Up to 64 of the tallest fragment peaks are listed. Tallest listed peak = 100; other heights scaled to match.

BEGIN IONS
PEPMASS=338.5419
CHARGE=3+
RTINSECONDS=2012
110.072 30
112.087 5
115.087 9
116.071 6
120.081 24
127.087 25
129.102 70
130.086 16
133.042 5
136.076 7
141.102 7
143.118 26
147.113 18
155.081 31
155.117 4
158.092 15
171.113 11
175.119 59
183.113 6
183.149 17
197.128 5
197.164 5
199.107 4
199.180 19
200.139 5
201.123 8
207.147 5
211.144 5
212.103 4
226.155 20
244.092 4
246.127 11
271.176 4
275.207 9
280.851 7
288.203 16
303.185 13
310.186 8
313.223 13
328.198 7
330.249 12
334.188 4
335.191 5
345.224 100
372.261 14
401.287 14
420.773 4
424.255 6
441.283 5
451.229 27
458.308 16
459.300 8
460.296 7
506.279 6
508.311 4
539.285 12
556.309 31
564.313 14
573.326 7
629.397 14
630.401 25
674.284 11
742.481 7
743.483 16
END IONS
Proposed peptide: KALQDLGLR, 99%
Mods: none
Chemical formula: C44H80N14O13
Precursor error: +0.9 ppm
Explained intensity: 32%
Backbone bonds with an ion: 7 of 8
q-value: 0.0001
From protein: Putative hydrolase DDAH2 (DDAH2, O95865)
Protein positions: 105-113
Species: Homo sapiens
Measured neutral mass: 1012.604 Da
Explained peaks:
y1 +R 175.119
y2 +L 288.203
y3 +G 345.224
y4 +L 458.308
b2 +KA 200.139
b3 +L 313.223
b4 +Q 441.283
b5 +D 556.309
y1-NH3 158.092
y2-NH3 271.176
y3-NH3 328.198
b2-NH3 183.113
b4-NH3 424.255
b5-NH3 539.285
immonium R-NH3 112.087

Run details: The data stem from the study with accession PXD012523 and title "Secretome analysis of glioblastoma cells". The material is from Homo sapiens. The study asks which proteins glioblastoma cells secrete under hypoxia in a PERK-dependent way. Conditioned serum-free media from LN308 cells were collected after 72 h under hypoxia or normoxia, with or without the PERK inhibitor GSK2606414, and analysed by label-free shotgun proteomics. The sample: strain: LN308 glioblastoma cell line; material: conditioned medium (secretome); medium: serum-free DMEM; extract: ethanol-precipitated proteins, tryptic digest. Protease used: trypsin. Instrument used: Q Exactive. Fragmentation used: HCD.